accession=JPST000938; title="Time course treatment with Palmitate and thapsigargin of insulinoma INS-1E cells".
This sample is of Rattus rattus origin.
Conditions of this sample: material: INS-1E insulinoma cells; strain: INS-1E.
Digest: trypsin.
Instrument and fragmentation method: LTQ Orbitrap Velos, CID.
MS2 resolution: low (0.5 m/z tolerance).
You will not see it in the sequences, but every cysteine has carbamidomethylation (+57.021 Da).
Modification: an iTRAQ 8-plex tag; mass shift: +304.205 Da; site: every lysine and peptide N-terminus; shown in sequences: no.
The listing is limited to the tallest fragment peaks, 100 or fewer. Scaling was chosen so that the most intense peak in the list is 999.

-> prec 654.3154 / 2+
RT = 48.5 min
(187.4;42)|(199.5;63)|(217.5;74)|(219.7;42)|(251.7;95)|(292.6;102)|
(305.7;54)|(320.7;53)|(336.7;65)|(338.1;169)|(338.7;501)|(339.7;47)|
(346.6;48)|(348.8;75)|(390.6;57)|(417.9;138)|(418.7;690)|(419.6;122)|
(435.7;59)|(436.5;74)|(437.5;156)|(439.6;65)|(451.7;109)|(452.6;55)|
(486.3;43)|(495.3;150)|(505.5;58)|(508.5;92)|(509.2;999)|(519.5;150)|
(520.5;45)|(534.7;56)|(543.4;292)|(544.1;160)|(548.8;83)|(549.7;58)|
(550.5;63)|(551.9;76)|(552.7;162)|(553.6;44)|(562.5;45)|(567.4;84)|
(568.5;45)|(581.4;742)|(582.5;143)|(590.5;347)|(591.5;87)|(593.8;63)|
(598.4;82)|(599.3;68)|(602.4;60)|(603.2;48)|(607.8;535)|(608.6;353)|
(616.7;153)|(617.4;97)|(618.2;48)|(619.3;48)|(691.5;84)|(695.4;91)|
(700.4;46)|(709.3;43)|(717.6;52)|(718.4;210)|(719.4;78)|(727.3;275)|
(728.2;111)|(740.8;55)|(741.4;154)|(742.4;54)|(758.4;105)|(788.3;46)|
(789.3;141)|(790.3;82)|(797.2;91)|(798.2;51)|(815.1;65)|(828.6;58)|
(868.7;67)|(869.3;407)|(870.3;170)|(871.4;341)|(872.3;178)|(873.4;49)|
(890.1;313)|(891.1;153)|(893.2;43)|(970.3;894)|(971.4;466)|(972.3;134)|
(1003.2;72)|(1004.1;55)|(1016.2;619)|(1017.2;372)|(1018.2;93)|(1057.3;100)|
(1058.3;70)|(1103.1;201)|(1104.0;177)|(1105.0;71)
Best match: LYCQFSEG
Assignment confidence: 99%
Formula: C51[13C]7H86N13[15N]O18S
Explained intensity: 17%
Backbone bonds with an ion: 4 of 7
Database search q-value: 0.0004
From protein: Polynucleotide kinase 3'-phosphatase (Pnkp, A0A0G2JUH4)
Protein positions: 518-525
Precursor neutral mass: 1306.616 Da
Order taken from the database: F5-G8
Peaks accounted for: 567.4 is y5; 727.3 is y6; 890.1 is y7; 581.4 is b2; 741.4 is b3; 869.3 is b4; 709.3 is y6-H2O; 582.5 is b2 M+1; 728.2 is y6 M+1; 742.4 is b3 M+1; 870.3 is b4 M+1; 891.1 is y7 M+1